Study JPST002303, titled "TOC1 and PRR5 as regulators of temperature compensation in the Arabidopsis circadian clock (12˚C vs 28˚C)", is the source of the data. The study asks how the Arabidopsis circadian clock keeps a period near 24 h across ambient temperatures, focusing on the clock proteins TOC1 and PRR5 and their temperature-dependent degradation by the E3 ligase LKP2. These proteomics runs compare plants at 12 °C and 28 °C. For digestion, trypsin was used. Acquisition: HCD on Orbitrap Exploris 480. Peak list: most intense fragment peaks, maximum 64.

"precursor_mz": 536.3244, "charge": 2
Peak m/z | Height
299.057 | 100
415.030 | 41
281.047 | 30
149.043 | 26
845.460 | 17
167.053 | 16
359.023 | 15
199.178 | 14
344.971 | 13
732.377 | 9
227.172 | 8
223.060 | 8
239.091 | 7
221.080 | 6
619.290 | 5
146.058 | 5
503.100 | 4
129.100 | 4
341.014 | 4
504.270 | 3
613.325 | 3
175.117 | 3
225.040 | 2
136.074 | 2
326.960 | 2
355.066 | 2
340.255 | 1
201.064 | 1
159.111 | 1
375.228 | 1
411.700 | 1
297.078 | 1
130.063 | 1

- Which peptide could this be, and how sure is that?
  LILLDETVR, probability 0.99

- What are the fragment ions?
  * 175.117 = y1
* 375.228 = y3
* 504.270 = y4
* 619.290 = y5
* 732.377 = y6
* 845.460 = y7
* 227.172 = b2
* 340.255 = b3
* 199.178 = a2